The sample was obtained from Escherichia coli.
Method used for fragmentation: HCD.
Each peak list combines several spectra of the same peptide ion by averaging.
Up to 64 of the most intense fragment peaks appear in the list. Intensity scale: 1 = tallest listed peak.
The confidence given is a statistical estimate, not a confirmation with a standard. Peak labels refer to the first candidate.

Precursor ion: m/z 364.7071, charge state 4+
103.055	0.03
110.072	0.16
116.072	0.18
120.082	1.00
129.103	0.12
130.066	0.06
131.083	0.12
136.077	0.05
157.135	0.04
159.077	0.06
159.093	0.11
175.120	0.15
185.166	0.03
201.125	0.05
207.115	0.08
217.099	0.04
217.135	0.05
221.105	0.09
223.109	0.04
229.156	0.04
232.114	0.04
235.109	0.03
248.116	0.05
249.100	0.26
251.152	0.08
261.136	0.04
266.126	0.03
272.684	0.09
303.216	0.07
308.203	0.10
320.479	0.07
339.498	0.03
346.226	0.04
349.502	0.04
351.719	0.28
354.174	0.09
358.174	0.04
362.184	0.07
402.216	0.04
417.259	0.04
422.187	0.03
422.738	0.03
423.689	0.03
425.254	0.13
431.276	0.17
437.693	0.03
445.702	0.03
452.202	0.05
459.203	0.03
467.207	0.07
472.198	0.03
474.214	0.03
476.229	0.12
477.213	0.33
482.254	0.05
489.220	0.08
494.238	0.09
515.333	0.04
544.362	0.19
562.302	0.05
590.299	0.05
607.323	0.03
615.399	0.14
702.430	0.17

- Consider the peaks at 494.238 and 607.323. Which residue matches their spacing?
  The gap equals 113.085 and corresponds to leucine or isoleucine (L/I), which has a residue mass of 113.084.

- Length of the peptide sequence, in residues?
  It contains 12 residues.

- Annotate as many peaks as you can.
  {"y1": 175.120, "y2": 303.216, "y3": 431.276, "y4": 544.362, "y4²⁺": 272.684, "y5": 615.399, "y5²⁺": 308.203, "y6": 702.430, "y6²⁺": 351.719, "y7²⁺": 425.254, "b2": 266.126, "b4": 494.238, "b5": 607.323, "b2-H2O": 248.116, "b2-NH3": 249.100, "b3-NH3": 362.184, "b4-H2O": 476.229, "b4-NH3": 477.213, "b5-NH3": 590.299, "int. SA-CO": 131.083, "int. SA": 159.077, "int. FS-CO": 207.115, "int. FS-H2O": 217.099, "int. FS": 235.109, "int. HL": 251.152, "immonium H": 110.072, "immonium F": 120.082}

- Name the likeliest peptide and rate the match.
  QHLDIFSALQKR (confidence 0.99)

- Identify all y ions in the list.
  y1, y2, y3, y4, y5, y6 and y7.

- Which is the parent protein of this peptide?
  HTH-type transcriptional repressor RspR (rspR, P0ACM2), residues 183 to 194.

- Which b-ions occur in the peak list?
  b2, b4 and b5.

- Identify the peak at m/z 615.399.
  m/z 615.399 is labelled y5, which refers to the last 5 residues (ALQKR), charge 1+.